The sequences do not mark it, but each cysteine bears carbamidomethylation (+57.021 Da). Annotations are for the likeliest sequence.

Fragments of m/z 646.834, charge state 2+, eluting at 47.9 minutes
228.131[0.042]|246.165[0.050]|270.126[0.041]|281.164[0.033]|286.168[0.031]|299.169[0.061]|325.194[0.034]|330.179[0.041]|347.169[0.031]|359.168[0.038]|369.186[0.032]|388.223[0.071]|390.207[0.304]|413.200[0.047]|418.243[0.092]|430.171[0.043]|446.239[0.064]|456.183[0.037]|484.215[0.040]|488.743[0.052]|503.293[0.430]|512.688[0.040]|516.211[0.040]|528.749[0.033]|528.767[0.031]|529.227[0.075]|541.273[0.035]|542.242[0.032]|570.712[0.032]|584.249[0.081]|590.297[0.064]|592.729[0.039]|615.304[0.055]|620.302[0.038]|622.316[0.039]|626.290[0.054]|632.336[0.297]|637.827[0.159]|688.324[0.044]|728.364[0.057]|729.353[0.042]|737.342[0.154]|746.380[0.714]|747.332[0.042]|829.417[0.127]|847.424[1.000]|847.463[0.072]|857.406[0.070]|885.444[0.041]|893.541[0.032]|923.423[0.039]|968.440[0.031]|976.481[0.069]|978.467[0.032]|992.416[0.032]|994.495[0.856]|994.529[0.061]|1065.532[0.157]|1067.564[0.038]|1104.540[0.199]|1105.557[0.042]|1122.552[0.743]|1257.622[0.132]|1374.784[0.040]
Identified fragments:
390.207	y3 +SQR
503.293	y4 +I
632.336	y5 +E
746.380	y6 +N
847.424	y7 +T
994.495	y8 +F
1065.532	y9 +A
1122.552	y10 +G
228.131	b3 +GIG
299.169	b4 +A
446.239	b5 +F
615.304	y5-NH3
728.364	y6-H2O
729.353	y6-NH3
829.417	y7-H2O
976.481	y8-H2O
488.743	y8-H2O 2+
1104.540	y10-H2O
281.164	b4-H2O
885.444	b9-H2O
418.243	a5
637.827	parent-H2O 2+
Candidates, best first: {"GIGAFTNEISQR": "secure"}
Mods: none
Elemental formula: C55H89N17O19
Theoretical neutral mass: 1291.6521 Da
Share of listed intensity explained: 73%
Precursor neutral mass: 1291.653 Da

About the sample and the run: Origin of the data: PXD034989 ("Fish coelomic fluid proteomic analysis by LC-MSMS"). Protein digestion was performed with trypsin. The instrument used was timsTOF Pro.